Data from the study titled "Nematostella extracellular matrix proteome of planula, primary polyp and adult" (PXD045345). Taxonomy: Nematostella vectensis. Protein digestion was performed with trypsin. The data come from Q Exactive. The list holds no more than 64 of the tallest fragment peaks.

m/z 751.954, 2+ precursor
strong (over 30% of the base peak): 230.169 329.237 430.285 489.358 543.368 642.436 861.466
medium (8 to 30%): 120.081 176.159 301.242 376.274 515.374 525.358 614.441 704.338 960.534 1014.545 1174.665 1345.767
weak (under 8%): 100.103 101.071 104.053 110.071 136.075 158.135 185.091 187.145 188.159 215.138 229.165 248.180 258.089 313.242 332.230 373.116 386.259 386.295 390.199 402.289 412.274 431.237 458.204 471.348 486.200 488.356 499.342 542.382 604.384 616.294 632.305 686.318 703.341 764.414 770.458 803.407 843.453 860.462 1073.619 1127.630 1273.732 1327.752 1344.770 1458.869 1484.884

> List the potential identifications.
(+229.16)-VTLVPC(+57.02)DLK(+229.16)
Confidence in the match: 0.99

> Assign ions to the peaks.
187.145 [internal-TL-CO], 215.138 [internal-TL], 230.169 [whole tag], 258.089 [internal-PC(+57.02)], 301.242 [a1], 329.237 [b1], 373.116 [internal-PC(+57.02)D], 376.274 [y1], 402.289 [a2], 412.274 [b2-H2O], 430.285 [b2], 431.237 [y5++], 471.348 [y2-H2O], 486.200 [internal-PC(+57.02)DL], 489.358 [y2], 515.374 [a3], 525.358 [b3-H2O], 543.368 [b3], 604.384 [y3], 614.441 [a4], 642.436 [b4], 764.414 [y4], 843.453 [y5-H2O], 861.466 [y5], 960.534 [y6], 1014.545 [b7], 1073.619 [y7], 1127.630 [b8], 1174.665 [y8]

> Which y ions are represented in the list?
y1, y2, y3, y4, y5, y6, y7 and y8.

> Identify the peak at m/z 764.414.
m/z 764.414 is labelled y4, which refers to the last 4 residues (CDLK), charge 1+.

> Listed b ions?
b1, b2, b3, b4, b7 and b8.